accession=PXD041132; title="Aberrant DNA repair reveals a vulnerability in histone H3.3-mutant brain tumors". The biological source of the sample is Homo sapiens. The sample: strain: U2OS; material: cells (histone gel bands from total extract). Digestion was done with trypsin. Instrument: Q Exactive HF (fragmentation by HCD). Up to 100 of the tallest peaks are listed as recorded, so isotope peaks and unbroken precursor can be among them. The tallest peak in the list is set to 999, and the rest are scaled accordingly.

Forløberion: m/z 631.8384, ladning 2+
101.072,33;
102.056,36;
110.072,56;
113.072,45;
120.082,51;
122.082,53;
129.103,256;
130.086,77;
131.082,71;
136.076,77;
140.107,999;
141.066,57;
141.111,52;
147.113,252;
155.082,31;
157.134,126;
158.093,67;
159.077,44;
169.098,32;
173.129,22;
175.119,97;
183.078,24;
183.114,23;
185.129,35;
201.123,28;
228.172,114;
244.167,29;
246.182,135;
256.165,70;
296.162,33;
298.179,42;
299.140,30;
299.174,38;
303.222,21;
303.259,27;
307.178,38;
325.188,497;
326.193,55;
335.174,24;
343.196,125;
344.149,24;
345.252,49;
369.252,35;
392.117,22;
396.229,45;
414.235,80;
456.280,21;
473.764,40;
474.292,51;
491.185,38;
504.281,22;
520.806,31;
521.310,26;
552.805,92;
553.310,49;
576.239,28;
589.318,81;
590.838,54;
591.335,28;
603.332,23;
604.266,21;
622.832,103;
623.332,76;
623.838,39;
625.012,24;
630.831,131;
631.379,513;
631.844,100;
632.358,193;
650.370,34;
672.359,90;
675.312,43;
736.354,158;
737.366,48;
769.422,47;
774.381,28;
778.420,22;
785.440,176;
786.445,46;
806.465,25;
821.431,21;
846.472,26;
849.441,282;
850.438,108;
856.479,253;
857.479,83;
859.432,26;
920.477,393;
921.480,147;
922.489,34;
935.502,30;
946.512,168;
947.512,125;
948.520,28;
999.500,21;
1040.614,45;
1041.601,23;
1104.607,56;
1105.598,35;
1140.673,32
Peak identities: y1 +K at 147.113; y2 +V at 246.182; y3 +V at 345.252; y4 +E at 474.292; y5 +D at 589.318; y6 +M(ox) at 736.354; y7 +L at 849.441; y8 +A at 920.477; y9 +K(prop) at 1104.607; y9^2 at 552.805; y10^2 +T at 603.332; b2 +GT at 159.077; b3 +K(prop) at 343.196; b4 +A at 414.235; y1-H2O at 129.103; y1-NH3 at 130.086; y2-H2O at 228.172; y4-H2O at 456.280; y6-CH4SO at 672.359; y7-CH4SO at 785.440; y8-CH4SO at 856.479; y9-CH4SO^2 at 520.806; b2-H2O at 141.066; b3-H2O at 325.188; b4-H2O at 396.229; b9-H2O at 999.500; a2 at 131.082; p-H2O^2 at 622.832; internal K(prop)AL at 369.252; internal M(ox)DEV at 491.185; imm(E) at 102.056; b3-H2O iso1 at 326.193; y9-CH4SO^2 iso1 at 521.310; y9^2 iso1 at 553.310; p-H2O^2 iso1 at 623.332; p-H2O^2 iso2 at 623.838; y7-CH4SO iso1 at 786.445; y7 iso1 at 850.438; y8-CH4SO iso1 at 857.479; y8 iso1 at 921.480; y8 iso2 at 922.489
Hits:
- GTK(prop)ALM(ox)DEVVK [90%]
Mods: propionylation on K3 and oxidation on M6 | Chemical formula: C54H95N13O19S | Precursor mass error: +2.7 ppm | Source protein: Phosphoglycerate kinase 1 (PGK1, P00558) | Position in protein: 351-361 | Species: Homo sapiens | Measured neutral mass: 1261.662 Da | Order not shown by the fragments: none